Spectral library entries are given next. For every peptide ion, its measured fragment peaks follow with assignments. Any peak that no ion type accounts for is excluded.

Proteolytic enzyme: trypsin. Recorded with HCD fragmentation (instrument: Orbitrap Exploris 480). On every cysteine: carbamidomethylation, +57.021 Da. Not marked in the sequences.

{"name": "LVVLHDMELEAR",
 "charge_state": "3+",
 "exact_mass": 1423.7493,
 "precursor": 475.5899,
 "mass_to_charge": [110.071, 158.093, 175.119, 185.165, 213.160, 246.157, 350.220, 488.285, 500.728, 544.363, 748.369, 863.391],
 "height": [63, 26, 74, 999, 324, 35, 22, 23, 63, 71, 24, 79],
 "ann": ["immonium H", "y1-NH3", "y1", "a2", "b2", "y2", "int VLH", "y4", "y8^2", "b5-H2O", "y6", "y7"]}
Reliability: 0.99

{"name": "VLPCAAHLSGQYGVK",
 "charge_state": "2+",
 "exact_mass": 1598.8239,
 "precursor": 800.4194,
 "mass_to_charge": [110.071, 129.102, 130.086, 147.113, 185.164, 213.159, 230.095, 258.090, 303.202, 329.127, 400.163, 466.268, 537.222, 541.285, 565.801, 645.809, 650.307, 651.350, 685.339, 694.341, 721.376, 738.377, 749.378, 750.885, 791.404, 851.457, 862.464, 949.485, 988.518, 1059.557, 1130.593, 1290.631, 1354.656, 1387.676],
 "height": [16, 47, 26, 55, 168, 72, 23, 62, 39, 63, 64, 31, 39, 19, 15, 27, 50, 35, 16, 999, 20, 101, 27, 59, 17, 83, 24, 18, 133, 85, 82, 36, 18, 183],
 "ann": ["immonium H", "y1-H2O", "y1-NH3", "y1", "a2", "b2", "int PC-CO", "int PC", "y3", "int PCA", "int PCAA", "y4", "int PCAAH", "b5", "y11^2", "y12^2", "int PCAAHL", "y6", "y13-H2O^2", "y13^2", "a7", "y7", "b7", "y14^2", "prec-H2O^2", "y8", "b8", "b9", "y9", "y10", "y11", "y12", "b13", "y13"]}
Reliability: 0.99